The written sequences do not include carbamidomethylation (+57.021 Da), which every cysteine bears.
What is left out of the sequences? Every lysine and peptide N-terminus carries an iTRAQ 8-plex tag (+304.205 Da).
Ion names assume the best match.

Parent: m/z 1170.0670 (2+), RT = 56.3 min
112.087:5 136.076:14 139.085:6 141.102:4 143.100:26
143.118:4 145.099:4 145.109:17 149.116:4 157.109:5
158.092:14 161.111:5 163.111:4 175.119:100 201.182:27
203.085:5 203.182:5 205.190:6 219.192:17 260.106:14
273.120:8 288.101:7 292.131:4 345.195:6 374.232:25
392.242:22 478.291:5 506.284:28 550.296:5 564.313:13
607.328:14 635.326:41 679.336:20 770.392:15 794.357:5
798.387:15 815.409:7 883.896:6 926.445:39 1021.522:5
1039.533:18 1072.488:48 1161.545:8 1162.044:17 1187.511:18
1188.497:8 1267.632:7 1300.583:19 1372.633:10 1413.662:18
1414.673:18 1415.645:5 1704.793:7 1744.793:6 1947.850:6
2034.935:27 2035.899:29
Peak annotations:
112.09 → Imm-R-NH3
136.08 → Imm-Y
157.11 → y(1)-H2O
158.09 → y(1)-NH3
175.12 → y(1)
273.12 → y(2)-NH3
392.24 → b(1)
478.29 → a(2)
506.28 → b(2)
550.30 → y(4)
607.33 → a(3)
635.33 → b(3)
770.39 → a(4)
798.39 → b(4)
926.45 → b(5)
1021.52 → b(6)-H2O
1039.53 → b(6)
1072.49 → y(8)
1161.55 → parent-NH3^2
1162.04 → parent-NH3^2+i
1187.51 → y(9)
1267.63 → b(8)
1300.58 → y(10)
1413.66 → y(11)
1414.67 → y(11)+i
1704.79 → y(13)
1947.85 → y(15)
Sequences that fit:
1. SNEYQLIDCAQYFLDR	firm
Elemental formula: C96[13C]7H155N26[15N]O33S
Monoisotopic mass: 2338.1207 Da
Precursor mass error: -0.5 ppm
Cleavages seen: 10 of 15
Source protein: Guanine nucleotide-binding protein G(s) subunit alpha (A0A499PXI0)
Organism: Ctenopharyngodon idella

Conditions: Enzyme used for proteolysis: trypsin. Spectra were acquired on Q Exactive.